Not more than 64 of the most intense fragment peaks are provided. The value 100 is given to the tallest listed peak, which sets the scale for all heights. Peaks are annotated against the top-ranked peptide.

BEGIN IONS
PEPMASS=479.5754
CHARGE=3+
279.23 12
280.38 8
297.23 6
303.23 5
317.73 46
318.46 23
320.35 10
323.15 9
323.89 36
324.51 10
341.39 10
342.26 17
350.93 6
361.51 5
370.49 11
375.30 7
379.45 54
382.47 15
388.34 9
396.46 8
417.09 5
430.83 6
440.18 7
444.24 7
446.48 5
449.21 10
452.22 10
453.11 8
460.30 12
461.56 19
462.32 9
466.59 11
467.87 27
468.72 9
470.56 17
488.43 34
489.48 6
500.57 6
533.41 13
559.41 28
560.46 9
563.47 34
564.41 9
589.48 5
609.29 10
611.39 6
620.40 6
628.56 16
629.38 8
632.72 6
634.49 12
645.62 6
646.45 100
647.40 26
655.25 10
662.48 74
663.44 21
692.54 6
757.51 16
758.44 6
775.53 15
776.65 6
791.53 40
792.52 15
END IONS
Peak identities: b2 at 320.35; y5²⁺ at 323.89; y2 at 341.39; y6²⁺ at 388.34; b7²⁺ at 396.46; y8²⁺ or b9-H2O²⁺ at 466.59; y3 at 488.43; y3 iso1 at 489.48; y4 at 559.41; y4 iso1 at 560.46; b5 at 563.47; b5 iso1 at 564.41; y5 at 646.45; y5 iso1 at 647.40; b6 at 662.48; b6 iso1 at 663.44; y6 at 775.53; y6 iso1 at 776.65; b7 at 791.53; b7 iso1 at 792.52
Likeliest peptide: YREGGVESAFH(cam)K - 0.75
Precursor neutral mass: 1435.704 Da

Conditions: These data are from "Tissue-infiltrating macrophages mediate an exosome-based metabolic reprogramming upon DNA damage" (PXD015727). The biological source of the sample is Mus musculus. Recorded for this sample: run type: fraction series; material: bone marrow-derived macrophage conditioned medium; medium: serum-free medium; time: 24 hours culture; extract: SDS-PAGE gel slices, in-gel trypsin digest. The sample was digested using trypsin. Data were collected on LTQ Orbitrap. Fragment tolerance: 0.5 m/z.